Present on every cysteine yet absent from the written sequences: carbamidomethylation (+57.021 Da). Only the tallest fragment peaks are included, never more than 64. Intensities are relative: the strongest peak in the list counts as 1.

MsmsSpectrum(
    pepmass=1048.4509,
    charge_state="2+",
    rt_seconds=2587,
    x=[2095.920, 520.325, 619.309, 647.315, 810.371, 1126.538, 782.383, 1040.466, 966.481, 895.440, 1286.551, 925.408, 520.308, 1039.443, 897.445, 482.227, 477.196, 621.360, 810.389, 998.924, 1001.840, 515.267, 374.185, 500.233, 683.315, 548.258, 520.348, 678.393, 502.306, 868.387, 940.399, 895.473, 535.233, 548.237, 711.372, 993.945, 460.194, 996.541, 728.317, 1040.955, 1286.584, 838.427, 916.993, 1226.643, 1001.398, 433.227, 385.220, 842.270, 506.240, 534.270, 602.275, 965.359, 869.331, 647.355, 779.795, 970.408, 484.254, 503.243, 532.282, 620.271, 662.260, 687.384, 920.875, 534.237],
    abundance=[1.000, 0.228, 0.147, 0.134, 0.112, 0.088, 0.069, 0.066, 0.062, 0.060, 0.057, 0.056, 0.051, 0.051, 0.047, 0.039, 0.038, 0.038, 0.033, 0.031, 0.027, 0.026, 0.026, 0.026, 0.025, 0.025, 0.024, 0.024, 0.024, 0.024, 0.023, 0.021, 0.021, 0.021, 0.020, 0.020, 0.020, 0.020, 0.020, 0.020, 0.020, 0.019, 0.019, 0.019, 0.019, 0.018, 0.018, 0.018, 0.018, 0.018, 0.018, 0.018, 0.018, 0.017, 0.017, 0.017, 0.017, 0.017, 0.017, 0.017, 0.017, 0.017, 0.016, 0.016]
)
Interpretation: VFDDGIYCCAGCGTPLYK
Estimated probability: 0.99
Modified residues: only the fixed ones | Elemental formula: C91H134N22O29S3 | Precursor error: +1.1 ppm | Intensity explained: 56% | Backbone bonds with an ion: 12 of 17 | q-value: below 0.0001 | Order not fixed by the main ion series: G5-I6, P15-K18
Peak identities: p = 2095.920 | b6 = 647.315 | b7 = 810.371 | a7 = 782.383 | y9 = 966.481 | y8 = 895.440 | y11 = 1286.551 | y16(2+) = 925.408 | y4 = 520.308 | p-H2O(2+) = 1039.443 | b4 = 477.196 | y5 = 621.360 | y17(2+) = 998.924 | y6 = 678.393 | y4-H2O = 502.306 | y7 = 838.427 | b8 = 970.408

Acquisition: The sample was taken from Arabidopsis thaliana. Recorded for this sample: material: seedlings; time: 10 days; extract: anti-GFP immunoprecipitation. Proteolysis: trypsin. Which instrument and fragmentation? timsTOF Pro and CID.